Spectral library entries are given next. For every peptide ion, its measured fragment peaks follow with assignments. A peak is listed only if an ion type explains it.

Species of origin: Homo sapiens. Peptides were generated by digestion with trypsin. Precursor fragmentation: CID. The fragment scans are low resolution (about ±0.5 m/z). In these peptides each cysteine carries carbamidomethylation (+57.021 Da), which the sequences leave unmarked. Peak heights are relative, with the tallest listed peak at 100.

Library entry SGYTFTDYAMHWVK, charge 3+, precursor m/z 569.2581
308.2 13 b3
391.2 4 b4-H2O
409.2 7 b4
410.1 2 b4+i
432.2 5 y3
467.9 13 y7^2
521.4 25 y12^3
538.2 5 b5-H2O
563.3 21 precursor-H2O^3
576.0 5 y9^2
649.5 60 y10^2
691.0 16 y11-H2O^2
699.8 79 y11^2
700.4 71 y5
771.4 5 y6
772.6 23 b7 or y12-H2O^2
781.6 100 y12^2
Chance of being right: 0.99